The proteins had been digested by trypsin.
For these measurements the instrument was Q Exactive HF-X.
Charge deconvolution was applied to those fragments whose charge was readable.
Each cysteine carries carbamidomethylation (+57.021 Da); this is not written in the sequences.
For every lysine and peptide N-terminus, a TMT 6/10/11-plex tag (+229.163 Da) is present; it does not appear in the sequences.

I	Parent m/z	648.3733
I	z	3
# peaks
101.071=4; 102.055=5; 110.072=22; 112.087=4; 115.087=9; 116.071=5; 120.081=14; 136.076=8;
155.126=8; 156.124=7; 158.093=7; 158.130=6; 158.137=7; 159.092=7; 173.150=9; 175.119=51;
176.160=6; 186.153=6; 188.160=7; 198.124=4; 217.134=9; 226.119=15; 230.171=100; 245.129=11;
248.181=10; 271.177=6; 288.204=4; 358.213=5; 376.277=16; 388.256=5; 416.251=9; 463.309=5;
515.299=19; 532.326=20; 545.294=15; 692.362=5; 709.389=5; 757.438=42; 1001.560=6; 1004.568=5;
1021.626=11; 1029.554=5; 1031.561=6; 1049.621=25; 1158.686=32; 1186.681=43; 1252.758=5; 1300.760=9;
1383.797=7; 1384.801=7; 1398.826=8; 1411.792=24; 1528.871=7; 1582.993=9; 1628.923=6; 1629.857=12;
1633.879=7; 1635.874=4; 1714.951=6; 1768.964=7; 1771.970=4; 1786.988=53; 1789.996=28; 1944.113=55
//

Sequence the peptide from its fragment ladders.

Neutral precursor mass: 1942.098 Da, from m/z 648.3733 at charge 3+.

y series read C-terminus first; origin at water plus a proton (19.018):
y1 175.119: +156.101 = R
y2 288.204: +113.085 = L/I
y4 532.326: +244.122 = a gap, perhaps F + P, or L/I + M
y6 757.438: +225.112 = a gap, perhaps P + Q
y 1398.826: +641.388 = a gap that this step does not resolve
Delta mass, final y ion to intact peptide (MH+): 544.28 = a gap, perhaps E + W, after taking off the terminal +229.16

The b-ion series, read from the N-terminus, with a start of 1.007 (one proton):
b1 416.251: +415.244 = W with the terminal +229.16
b2 545.294: +129.043 = E
b3 692.362: +147.068 = F
b4 1049.621: +357.259 = K(+229.16)
b5 1186.681: +137.060 = H
b7 1411.792: +225.111 = a gap, perhaps P + Q

From these steps alone: WEFKH[225.111 Da][244.122 Da]LR. L = Leu or Ile.

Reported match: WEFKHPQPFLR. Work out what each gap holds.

PQ weighs 225.111, for the gap of 225.111.
PF weighs 244.121, for the gap of 244.122.
Total: 1942.098 Da calculated, 1942.098 Da from the precursor.

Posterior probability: 0.99
Peaks accounted for:
230.171: tag ion
175.119: y1
1186.681: b5
757.438: y6
1158.686: a5
1049.621: b4
1411.792: b7
110.072: immonium H
532.326: y4
515.299: y4-NH3
545.294: b2
120.081: immonium F
1021.626: a4
416.251: b1
1398.826: y9
1384.801: a7 isotope
159.092: immonium W
158.093: y1-NH3
1383.797: a7
271.177: y2-NH3
388.256: a1
102.055: immonium E
358.213: int PFL
692.362: b3
101.071: immonium Q
112.087: immonium R-NH3
288.204: y2